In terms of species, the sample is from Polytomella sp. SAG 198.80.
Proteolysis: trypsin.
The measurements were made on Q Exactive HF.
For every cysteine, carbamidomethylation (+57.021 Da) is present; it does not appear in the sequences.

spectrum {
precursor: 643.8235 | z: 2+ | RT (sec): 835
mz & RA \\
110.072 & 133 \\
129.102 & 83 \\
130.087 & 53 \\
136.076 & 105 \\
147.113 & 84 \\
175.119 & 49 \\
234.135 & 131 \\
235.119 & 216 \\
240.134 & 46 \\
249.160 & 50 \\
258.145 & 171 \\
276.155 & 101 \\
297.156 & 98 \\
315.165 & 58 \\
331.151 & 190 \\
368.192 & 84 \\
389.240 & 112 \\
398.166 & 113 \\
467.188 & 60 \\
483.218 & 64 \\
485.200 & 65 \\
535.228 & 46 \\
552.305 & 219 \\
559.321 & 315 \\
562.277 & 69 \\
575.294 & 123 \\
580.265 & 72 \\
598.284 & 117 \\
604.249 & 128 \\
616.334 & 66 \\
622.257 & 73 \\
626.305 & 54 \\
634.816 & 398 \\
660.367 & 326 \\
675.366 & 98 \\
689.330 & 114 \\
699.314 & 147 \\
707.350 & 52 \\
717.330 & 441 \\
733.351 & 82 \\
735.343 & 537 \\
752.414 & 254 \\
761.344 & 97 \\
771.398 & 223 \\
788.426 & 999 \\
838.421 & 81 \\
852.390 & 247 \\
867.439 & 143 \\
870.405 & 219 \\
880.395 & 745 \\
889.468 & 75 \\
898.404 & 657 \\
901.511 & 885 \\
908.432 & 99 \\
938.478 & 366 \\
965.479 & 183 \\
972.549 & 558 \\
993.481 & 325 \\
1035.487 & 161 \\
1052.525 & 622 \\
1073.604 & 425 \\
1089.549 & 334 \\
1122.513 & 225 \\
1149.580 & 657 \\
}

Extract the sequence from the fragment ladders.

For precursor m/z 643.8235 and charge 2+: neutral mass 1285.632 Da.

In the y series, reading runs from the C-terminus and begins at water plus a proton (19.018):
y1 147.113: +128.095 = K
y2 276.155: +129.042 = E
y3 389.240: +113.085 = L/I
y4 552.305: +163.065 = Y
y6 752.414: +200.109 = perhaps L/I + S, or T + V (order unknown)
y7 867.439: +115.025 = D
y8 938.478: +71.039 = A
y9 1052.525: +114.047 = N
y10 1149.580: +97.055 = P
MH+ - last y ion: 137.06 = H

For the b series, read from the N-terminus and start from a proton (1.007):
b2 235.119: +234.112 = perhaps A + Y, or F + S, or H + P (order unknown)
b? 535.228: +300.109 = perhaps H + Y, or N + W (order unknown)
b? 622.257: +87.029 = S
b? 735.343: +113.086 = L/I
b? 898.404: +163.061 = Y
Last b ion to whole peptide (MH+, less water): 370.23 = a stretch that the mass alone does not identify

Matched peptide: HPNADSLYLEK. Calculated mass: 1285.630 Da. Note that the steps do not separate L from I.

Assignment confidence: 99%
Peak annotations: b8-18 = 880.395, b8 = 898.404, y10 = 1149.580, y9 = 1052.525, b7 = 735.343, b7-18 = 717.330, prec-18^2 = 634.816, y8 = 938.478, b9-18 = 993.481, y6 = 752.414, b10-18 = 1122.513, y4 = 552.305, a8 = 870.405, b2 = 235.119, b3-18 = 331.151, y2-18 = 258.145, y7 = 867.439, imm H = 110.072, b6-18 = 604.249, y10^2 = 575.294, int PNADSL = 598.284, int PNAD = 398.166, y3 = 389.240, imm Y = 136.076, y2 = 276.155, y1 = 147.113, y1-18 = 129.102, b6 = 622.257, int PNADS = 485.200, y1-17 = 130.087, a7 = 707.350, b5 = 535.228